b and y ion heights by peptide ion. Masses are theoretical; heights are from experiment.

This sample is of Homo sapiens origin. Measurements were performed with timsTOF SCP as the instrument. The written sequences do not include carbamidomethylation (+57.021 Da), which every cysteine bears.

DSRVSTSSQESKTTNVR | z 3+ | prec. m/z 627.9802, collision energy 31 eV
BEGIN PEAKS
359.167 ... 96% [b3],
388.230 ... 83% [y3],
403.230 ... 63% [y7 2+],
458.236 ... 39% [b4],
489.278 ... 67% [y4],
539.244 ... 100% [b10 2+],
545.268 ... 81% [b5],
575.297 ... 41% [y10 2+],
590.326 ... 56% [y5],
697.331 ... 82% [b13 2+],
712.852 ... 20% [y13 2+],
718.421 ... 80% [y6],
733.348 ... 46% [b7],
762.387 ... 11% [y14 2+],
805.453 ... 74% [y7],
820.380 ... 34% [b8],
934.495 ... 38% [y8],
948.438 ... 44% [b9]
END PEAKS

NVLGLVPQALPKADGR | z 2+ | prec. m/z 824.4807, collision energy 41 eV
BEGIN PEAKS
327.203 ... 39% [b3],
384.224 ... 100% [b4],
418.204 ... 35% [y4],
497.308 ... 77% [b5],
596.377 ... 34% [b6],
643.352 ... 33% [y6],
827.473 ... 39% [y8],
892.525 ... 52% [b9],
1052.585 ... 50% [y10],
1151.653 ... 44% [y11]
END PEAKS

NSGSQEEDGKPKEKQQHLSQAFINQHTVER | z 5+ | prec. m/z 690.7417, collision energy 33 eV
BEGIN PEAKS
259.104 ... 56% [b3],
321.172 ... 82% [y5 2+],
346.136 ... 96% [b4],
403.230 ... 45% [y3],
442.223 ... 35% [y7 2+],
498.765 ... 100% [y8 2+],
504.278 ... 61% [y4],
572.299 ... 33% [y9 2+],
603.237 ... 36% [b6],
641.337 ... 44% [y5],
715.363 ... 39% [y12 2+],
769.395 ... 42% [y6],
771.905 ... 25% [y13 2+],
883.438 ... 20% [y7],
904.464 ... 52% [y15 2+]
END PEAKS

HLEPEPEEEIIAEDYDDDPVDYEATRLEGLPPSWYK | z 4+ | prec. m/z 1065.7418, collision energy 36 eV
BEGIN PEAKS
380.193 ... 23% [b3],
389.200 ... 60% [y6 2+],
481.217 ... 49% [b8 2+],
496.255 ... 54% [y3],
545.738 ... 100% [b9 2+],
602.280 ... 75% [b10 2+],
606.288 ... 39% [b5],
658.822 ... 73% [b11 2+],
673.367 ... 33% [y11 2+],
680.340 ... 27% [y5],
694.341 ... 73% [b12 2+],
758.862 ... 54% [b13 2+],
759.409 ... 14% [y13 2+],
777.393 ... 34% [y6],
816.375 ... 22% [b14 2+],
823.930 ... 36% [y14 2+],
832.384 ... 51% [b7],
890.477 ... 5% [y7],
897.907 ... 25% [b15 2+],
947.499 ... 22% [y8],
955.421 ... 39% [b16 2+],
961.426 ... 30% [b8],
1012.934 ... 34% [b17 2+],
1061.036 ... 55% [y18 2+],
1070.448 ... 26% [b18 2+],
1090.469 ... 48% [b9],
1118.550 ... 24% [y19 2+],
1203.553 ... 13% [b10],
1316.637 ... 17% [b11]
END PEAKS

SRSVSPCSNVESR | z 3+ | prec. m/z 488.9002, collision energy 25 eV
BEGIN PEAKS
244.140 ... 17% [b2],
262.151 ... 39% [y2],
307.666 ... 12% [b6 2+],
331.172 ... 18% [b3],
391.194 ... 21% [y3],
430.241 ... 9% [b4],
431.198 ... 15% [b8 2+],
474.714 ... 16% [y8 2+],
490.262 ... 17% [y4],
517.273 ... 100% [b5],
537.753 ... 19% [b10 2+],
604.305 ... 25% [y5],
691.337 ... 23% [y6],
774.356 ... 12% [b7],
851.368 ... 17% [y7],
861.388 ... 7% [b8],
948.420 ... 9% [y8],
975.431 ... 10% [b9]
END PEAKS

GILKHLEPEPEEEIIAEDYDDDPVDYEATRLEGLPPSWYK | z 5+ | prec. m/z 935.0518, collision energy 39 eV
BEGIN PEAKS
396.242 ... 52% [b7 2+],
496.255 ... 20% [y3],
549.351 ... 25% [b5],
557.816 ... 42% [b10 2+],
622.338 ... 100% [b11 2+],
662.435 ... 6% [b6],
673.367 ... 46% [y11 2+],
680.340 ... 5% [y5],
686.859 ... 44% [b12 2+],
723.891 ... 20% [y12 2+],
751.380 ... 57% [b13 2+],
759.409 ... 43% [y13 2+],
777.393 ... 41% [y6],
791.477 ... 43% [b7],
807.922 ... 31% [b14 2+],
823.930 ... 49% [y14 2+],
864.464 ... 27% [b15 2+],
890.477 ... 31% [y7],
899.983 ... 37% [b16 2+],
905.462 ... 33% [y15 2+],
947.499 ... 20% [y8],
962.976 ... 19% [y16 2+],
964.504 ... 35% [b17 2+],
1012.510 ... 27% [y17 2+],
1017.573 ... 20% [b9],
1022.018 ... 19% [b18 2+],
1061.036 ... 23% [y18 2+],
1076.541 ... 16% [y9],
1233.577 ... 31% [y21 2+],
1372.711 ... 22% [b12]
END PEAKS

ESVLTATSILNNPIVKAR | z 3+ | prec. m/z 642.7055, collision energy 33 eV
BEGIN PEAKS
246.156 ... 51% [y2],
316.150 ... 63% [b3],
374.251 ... 70% [y3],
429.234 ... 72% [b4],
456.275 ... 67% [y8 2+],
473.319 ... 54% [y4],
512.817 ... 67% [y9 2+],
530.282 ... 56% [b5],
586.404 ... 31% [y5],
601.319 ... 86% [b6],
612.875 ... 83% [y11 2+],
663.399 ... 100% [y12 2+],
683.456 ... 77% [y6],
698.917 ... 83% [y13 2+],
702.367 ... 67% [b7],
749.441 ... 99% [y14 2+],
797.499 ... 62% [y7],
805.983 ... 63% [y15 2+],
855.517 ... 53% [y16 2+],
899.033 ... 60% [y17 2+],
911.542 ... 28% [y8],
1024.626 ... 13% [y9],
1137.710 ... 14% [y10]
END PEAKS

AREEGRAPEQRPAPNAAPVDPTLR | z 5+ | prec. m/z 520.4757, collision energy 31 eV
BEGIN PEAKS
389.251 ... 100% [y3],
486.231 ... 39% [b4],
486.303 ... 95% [y4],
498.746 ... 39% [b9 2+],
601.330 ... 33% [y5],
700.399 ... 12% [y6],
797.452 ... 67% [y7],
1124.544 ... 30% [b10]
END PEAKS